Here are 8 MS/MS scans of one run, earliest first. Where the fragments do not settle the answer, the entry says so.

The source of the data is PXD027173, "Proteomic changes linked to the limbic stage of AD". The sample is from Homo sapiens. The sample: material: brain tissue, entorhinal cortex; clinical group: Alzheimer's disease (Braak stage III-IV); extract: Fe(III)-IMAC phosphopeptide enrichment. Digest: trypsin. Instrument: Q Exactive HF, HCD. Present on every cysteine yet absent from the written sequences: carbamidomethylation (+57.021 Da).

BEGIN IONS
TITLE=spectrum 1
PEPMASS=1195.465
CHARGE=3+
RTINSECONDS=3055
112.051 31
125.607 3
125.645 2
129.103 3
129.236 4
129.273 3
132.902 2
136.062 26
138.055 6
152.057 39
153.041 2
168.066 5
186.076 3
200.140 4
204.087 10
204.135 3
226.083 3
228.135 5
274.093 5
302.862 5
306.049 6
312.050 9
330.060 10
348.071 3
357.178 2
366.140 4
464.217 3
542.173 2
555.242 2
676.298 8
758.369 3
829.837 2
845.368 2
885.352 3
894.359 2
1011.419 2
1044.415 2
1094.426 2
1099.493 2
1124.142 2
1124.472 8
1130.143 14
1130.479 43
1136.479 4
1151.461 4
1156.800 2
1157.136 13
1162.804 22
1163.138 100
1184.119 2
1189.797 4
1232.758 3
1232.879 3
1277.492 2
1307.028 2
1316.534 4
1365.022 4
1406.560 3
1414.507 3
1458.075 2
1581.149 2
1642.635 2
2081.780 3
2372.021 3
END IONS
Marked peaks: y2+ = 204.135 | y4+ = 464.217 | y6+ = 676.298 | y14++ = 829.837 | y15++ = 894.359 | b2+ = 228.135 | b3+ = 357.178 | b7+ = 758.369 | b10+ = 1099.493 | y1-H2O+ = 129.103 | y15-H3PO4++ = 845.368 | y15-H2O++ = 885.352 | y24-H3PO4++ = 1365.022 | b5-H2O+ = 555.242 | b23-H3PO4++ = 1277.492 | a2+ = 200.140 | precursor-H3PO4+++ = 1162.804 | precursor-NH3+++ = 1189.797
Peptide: NLESEGKPEDEGS[Phospho]TEDEGKS[Phospho]DEEEKPDMEGK, 0.60; or NLESEGKPEDEGST[Phospho]EDEGKS[Phospho]DEEEKPDMEGK, 0.30
The fragments leave the site open.
Protein's organism: Homo sapiens
Precursor neutral mass: 3583.373 Da

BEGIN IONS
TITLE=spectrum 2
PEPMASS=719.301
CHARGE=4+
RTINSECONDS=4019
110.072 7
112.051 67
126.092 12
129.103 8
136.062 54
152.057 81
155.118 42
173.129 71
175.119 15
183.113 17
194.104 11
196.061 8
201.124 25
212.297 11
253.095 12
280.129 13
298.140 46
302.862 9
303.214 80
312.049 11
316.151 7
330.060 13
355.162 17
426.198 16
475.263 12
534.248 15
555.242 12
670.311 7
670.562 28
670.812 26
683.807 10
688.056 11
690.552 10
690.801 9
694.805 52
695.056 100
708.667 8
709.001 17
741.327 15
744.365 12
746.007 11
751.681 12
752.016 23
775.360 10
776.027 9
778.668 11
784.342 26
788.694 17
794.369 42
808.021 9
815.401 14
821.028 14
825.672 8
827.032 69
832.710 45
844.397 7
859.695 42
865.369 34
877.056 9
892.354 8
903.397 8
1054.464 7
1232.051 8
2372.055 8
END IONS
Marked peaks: y1+ = 175.119 | y2+ = 303.214 | y4+ = 475.263 | y7+ = 744.365 | y8+ = 815.401 | y10++ = 534.248 | b2+ = 201.124 | b3+ = 316.151 | y6-NH3+ = 670.311 | b2-H2O+ = 183.113 | b3-H2O+ = 298.140 | b4-H2O+ = 355.162 | b5-H2O+ = 426.198 | b6-H2O+ = 555.242 | b13-NH3++ = 690.801 | a2+ = 173.129 | precursor-H3PO4++++ = 694.805 | H immonium = 110.072 | precursor-H3PO4++++ iso1 = 695.056
Peptide: SLDGAEFSRPAS[Phospho]VS[Phospho]ENHDAGPDGDKR, 0.25; or SLDGAEFS[Phospho]RPASVS[Phospho]ENHDAGPDGDKR, 0.20; or SLDGAEFS[Phospho]RPAS[Phospho]VSENHDAGPDGDKR, 0.15; or S[Phospho]LDGAEFSRPASVS[Phospho]ENHDAGPDGDKR, 0.10
The fragments leave the site open.
Precursor neutral mass: 2873.175 Da

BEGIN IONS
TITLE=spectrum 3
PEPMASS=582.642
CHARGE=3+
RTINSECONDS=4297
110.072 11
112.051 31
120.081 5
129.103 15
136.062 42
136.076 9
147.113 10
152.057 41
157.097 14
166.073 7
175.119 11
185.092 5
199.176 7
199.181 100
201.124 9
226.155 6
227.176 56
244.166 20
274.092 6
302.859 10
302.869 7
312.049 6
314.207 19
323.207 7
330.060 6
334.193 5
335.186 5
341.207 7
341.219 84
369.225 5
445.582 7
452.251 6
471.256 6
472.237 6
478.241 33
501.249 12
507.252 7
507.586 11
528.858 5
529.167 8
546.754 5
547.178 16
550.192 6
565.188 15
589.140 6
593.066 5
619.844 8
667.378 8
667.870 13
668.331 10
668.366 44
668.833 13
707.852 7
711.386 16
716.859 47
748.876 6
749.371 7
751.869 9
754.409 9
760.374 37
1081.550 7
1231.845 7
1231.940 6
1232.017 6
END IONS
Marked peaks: y1+ = 147.113 | y2+ = 244.166 | y3+ = 341.219 | y6+ = 668.366 | y12++ = 668.331 | y13++ = 716.859 | y13+++ = 478.241 | y14++ = 760.374 | y14+++ = 507.252 | b2+ = 227.176 | b3+ = 314.207 | y1-H2O+ = 129.103 | y2-H2O+ = 226.155 | y3-H2O+ = 323.207 | y4-H2O+ = 452.251 | y13-H3PO4++ = 667.870 | y13-H2O++ = 707.852 | y14-H3PO4++ = 711.386 | a2+ = 199.181 | internal-SP-CO = 157.097 | internal-SP = 185.092 | internal-LS = 201.124 | internal-PGTSK = 471.256 | y14+++ iso1 = 507.586 | y12++ iso1 = 668.833
Peptide: LLSPGTSKIT[Phospho]PTEPPK, 0.75; or LLSPGTS[Phospho]KITPTEPPK, 0.10
The fragments leave the site open.
Protein's organism: Homo sapiens
Precursor neutral mass: 1744.904 Da

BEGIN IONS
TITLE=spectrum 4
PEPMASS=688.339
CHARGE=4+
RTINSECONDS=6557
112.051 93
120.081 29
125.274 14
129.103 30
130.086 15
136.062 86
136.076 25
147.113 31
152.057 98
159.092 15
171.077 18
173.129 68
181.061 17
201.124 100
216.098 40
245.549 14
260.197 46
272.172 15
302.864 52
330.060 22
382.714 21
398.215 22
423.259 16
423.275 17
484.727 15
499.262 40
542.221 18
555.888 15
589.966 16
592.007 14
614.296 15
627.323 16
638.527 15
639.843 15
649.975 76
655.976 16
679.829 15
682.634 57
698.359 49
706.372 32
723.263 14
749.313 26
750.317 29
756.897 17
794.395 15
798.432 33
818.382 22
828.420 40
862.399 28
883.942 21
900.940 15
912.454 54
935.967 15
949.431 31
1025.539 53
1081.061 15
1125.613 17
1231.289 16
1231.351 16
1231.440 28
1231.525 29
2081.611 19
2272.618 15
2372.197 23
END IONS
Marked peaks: y1+ = 147.113 | y4+ = 398.215 | y5+ = 499.262 | y6+ = 627.323 | y7+ = 698.359 | y9+ = 912.454 | y10+ = 1025.539 | y17++ = 828.420 | y19++ = 935.967 | y1-H2O+ = 129.103 | y1-NH3+ = 130.086 | y13-H2O++ = 639.843 | y18-NH3++ = 883.942 | b6-H2O+ = 749.313 | b7-H2O+ = 862.399 | b8-H2O+ = 949.431 | internal-TGG = 216.098 | W immonium = 159.092
Peptide: WRS[Phospho]LGSLSQGSTNATVLDVAQTGGHK, 0.80; or WRSLGS[Phospho]LSQGSTNATVLDVAQTGGHK, 0.10
The fragments leave the site open.
Protein's organism: Homo sapiens
Precursor neutral mass: 2749.327 Da

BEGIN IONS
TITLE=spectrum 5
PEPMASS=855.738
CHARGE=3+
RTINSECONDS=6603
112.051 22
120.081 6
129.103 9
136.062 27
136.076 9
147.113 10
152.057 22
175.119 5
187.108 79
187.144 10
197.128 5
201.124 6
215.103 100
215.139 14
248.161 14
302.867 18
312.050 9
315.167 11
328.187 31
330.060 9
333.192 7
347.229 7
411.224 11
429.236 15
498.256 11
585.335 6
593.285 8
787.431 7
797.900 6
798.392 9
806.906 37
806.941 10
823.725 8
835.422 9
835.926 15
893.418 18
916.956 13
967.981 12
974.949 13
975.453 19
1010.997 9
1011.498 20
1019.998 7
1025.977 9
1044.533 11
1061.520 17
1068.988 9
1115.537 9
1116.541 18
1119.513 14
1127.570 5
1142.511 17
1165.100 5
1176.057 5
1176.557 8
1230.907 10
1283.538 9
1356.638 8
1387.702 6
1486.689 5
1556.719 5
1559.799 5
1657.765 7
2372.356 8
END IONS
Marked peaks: y1+ = 147.113 | y2+ = 248.161 | y3+ = 347.229 | y5+ = 585.335 | y7+ = 787.431 | y10+ = 1142.511 | y12+ = 1356.638 | y14+ = 1556.719 | y15+ = 1657.765 | y17++ = 893.418 | y18++ = 974.949 | y20++ = 1068.988 | y21++ = 1119.513 | y22++ = 1176.057 | b2+ = 215.103 | b3+ = 328.187 | b4+ = 429.236 | y1-H2O+ = 129.103 | y10-H3PO4+ = 1044.533 | y13-H3PO4+ = 1387.702 | y15-H3PO4+ = 1559.799 | y20-H3PO4++ = 1019.998 | b4-H2O+ = 411.224 | b5-H2O+ = 498.256 | a2+ = 187.108 | internal-LT-CO = 187.144 | internal-LT-H2O = 197.128 | internal-LS = 201.124 | internal-LT = 215.139 | Y immonium = 136.076 | y18++ iso1 = 975.453 | y22++ iso1 = 1176.557
Peptide: DVLTSTYGATAETLSTS[Phospho]TTTHVTK, 0.50; or DVLTSTYGATAETLS[Phospho]TSTTTHVTK, 0.30; or DVLTSTYGATAETLST[Phospho]STTTHVTK, 0.15
The fragments leave the site open.
Protein's organism: Homo sapiens
Precursor neutral mass: 2564.192 Da

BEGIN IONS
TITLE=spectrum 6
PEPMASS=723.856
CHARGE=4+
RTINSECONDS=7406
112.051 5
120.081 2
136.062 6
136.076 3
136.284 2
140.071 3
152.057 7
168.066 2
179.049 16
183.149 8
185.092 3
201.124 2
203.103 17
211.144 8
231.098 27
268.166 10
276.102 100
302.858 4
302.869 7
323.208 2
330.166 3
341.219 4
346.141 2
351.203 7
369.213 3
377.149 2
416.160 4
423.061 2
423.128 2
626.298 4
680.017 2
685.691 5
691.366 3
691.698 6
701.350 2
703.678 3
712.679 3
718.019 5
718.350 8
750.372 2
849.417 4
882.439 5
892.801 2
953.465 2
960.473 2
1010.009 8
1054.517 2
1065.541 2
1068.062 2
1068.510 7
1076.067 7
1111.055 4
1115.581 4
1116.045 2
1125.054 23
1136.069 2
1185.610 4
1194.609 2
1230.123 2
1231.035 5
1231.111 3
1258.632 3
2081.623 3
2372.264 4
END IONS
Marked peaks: y1+ = 179.049 | y2+ = 276.102 | y3+ = 377.149 | b2+ = 231.098 | b3+ = 330.166 | b18++ = 1068.510 | b18+++ = 712.679 | b19++ = 1125.054 | b19+++ = 750.372 | b21++ = 1230.123 | b22++ = 1258.632 | y4-H2O+ = 416.160 | y6-H2O+ = 626.298 | b19-H3PO4++ = 1076.067 | b19-H2O++ = 1116.045 | a2+ = 203.103 | internal-PL-CO = 183.149 | internal-SI = 201.124 | internal-PL = 211.144 | internal-PLG = 268.166 | internal-PLGT = 369.213 | F immonium = 120.081 | Y immonium = 136.076
Peptide: TEVSSSIYFHKPRES[Phospho]PPLLPLGTPC, 0.65; or TEVSSS[Phospho]IYFHKPRESPPLLPLGTPC, 0.10; or TEVS[Phospho]SSIYFHKPRESPPLLPLGTPC, 0.05; or TEVSS[Phospho]SIYFHKPRESPPLLPLGTPC, 0.05
The fragments leave the site open.
Protein's organism: Homo sapiens
Precursor neutral mass: 2891.395 Da

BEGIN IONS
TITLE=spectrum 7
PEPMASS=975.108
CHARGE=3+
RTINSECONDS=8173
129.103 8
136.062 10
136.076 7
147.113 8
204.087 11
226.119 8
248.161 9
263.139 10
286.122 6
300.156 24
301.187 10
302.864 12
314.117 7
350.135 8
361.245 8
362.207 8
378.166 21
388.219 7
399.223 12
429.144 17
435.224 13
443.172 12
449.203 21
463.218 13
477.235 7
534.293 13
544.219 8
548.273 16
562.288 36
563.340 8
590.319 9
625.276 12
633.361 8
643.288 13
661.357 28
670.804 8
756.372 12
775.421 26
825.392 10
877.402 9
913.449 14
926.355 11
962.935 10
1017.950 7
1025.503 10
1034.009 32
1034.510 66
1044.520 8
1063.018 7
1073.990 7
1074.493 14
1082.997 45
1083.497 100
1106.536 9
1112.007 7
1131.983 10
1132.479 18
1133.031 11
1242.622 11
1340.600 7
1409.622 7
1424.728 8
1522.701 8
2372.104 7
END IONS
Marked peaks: y1+ = 147.113 | y2+ = 248.161 | y3+ = 361.245 | y5+ = 563.340 | y7+ = 775.421 | y12+ = 1340.600 | y12++ = 670.804 | y20++ = 1131.983 | b3+ = 300.156 | b4+ = 463.218 | b5+ = 562.288 | b6+ = 661.357 | y1-H2O+ = 129.103 | y10-H3PO4+ = 1044.520 | y12-H3PO4+ = 1242.622 | y13-H3PO4+ = 1409.622 | y14-H3PO4+ = 1522.701 | y20-H3PO4++ = 1082.997 | a4+ = 435.224 | a5+ = 534.293 | a6+ = 633.361 | internal-ADY = 350.135 | internal-YVV = 362.207 | internal-DYV = 378.166 | internal-PGCQ = 443.172 | internal-ADYV = 449.203 | internal-DYVV = 477.235 | internal-PGCQT = 544.219 | internal-PGCQTV = 643.288 | Y immonium = 136.076 | y20-H3PO4++ iso1 = 1083.497 | y20++ iso1 = 1132.479
Peptide: LADYVVPGCQTVLS[Phospho]PTAS[Phospho]EPDTTLTK, 0.90; or LADYVVPGCQTVLS[Phospho]PT[Phospho]ASEPDTTLTK, 0.05
The fragments leave the site open.
PTMs: phosphorylation on S14 and phosphorylation on S18
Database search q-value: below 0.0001
Protein's organism: Homo sapiens
Precursor neutral mass: 2922.302 Da

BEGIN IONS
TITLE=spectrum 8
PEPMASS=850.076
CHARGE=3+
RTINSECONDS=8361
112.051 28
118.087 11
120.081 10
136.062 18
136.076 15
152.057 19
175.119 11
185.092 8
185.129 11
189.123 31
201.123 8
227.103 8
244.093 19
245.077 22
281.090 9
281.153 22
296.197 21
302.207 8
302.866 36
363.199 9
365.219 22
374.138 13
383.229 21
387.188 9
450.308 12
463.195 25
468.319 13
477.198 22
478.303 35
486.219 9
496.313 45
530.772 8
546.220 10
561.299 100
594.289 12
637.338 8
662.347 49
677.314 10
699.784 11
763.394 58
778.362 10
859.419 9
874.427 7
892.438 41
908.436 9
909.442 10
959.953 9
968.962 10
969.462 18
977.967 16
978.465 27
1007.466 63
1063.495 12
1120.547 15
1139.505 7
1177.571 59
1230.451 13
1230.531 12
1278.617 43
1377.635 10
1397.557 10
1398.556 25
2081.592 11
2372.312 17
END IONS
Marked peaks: y1+ = 175.119 | y3+ = 363.199 | y5+ = 561.299 | y5++ = 281.153 | y6+ = 662.347 | y7+ = 763.394 | y8+ = 892.438 | y9+ = 1007.466 | y10+ = 1120.547 | y11+ = 1177.571 | y12+ = 1278.617 | y18++ = 977.967 | b2+ = 281.090 | b5+ = 594.289 | y8-H2O+ = 874.427 | y18-H2O++ = 968.962 | y18-NH3++ = 969.462 | b3-H3PO4+ = 296.197 | b4-H3PO4+ = 383.229 | b4-H2O+ = 463.195 | b5-H3PO4+ = 496.313 | b10-H2O+ = 1139.505 | internal-PS = 185.092 | internal-IS = 201.123 | internal-DE = 245.077 | internal-TGLD = 387.188 | internal-PSYE = 477.198 | internal-PSYESL = 677.314 | Y immonium = 136.076 | y18++ iso1 = 978.465
Peptide: LS[Phospho]ISLPSYESLTGLDETTPTSTR, 0.75; or LSIS[Phospho]LPSYESLTGLDETTPTSTR, 0.20
The fragments leave the site open.
Protein's organism: Homo sapiens
Precursor neutral mass: 2547.206 Da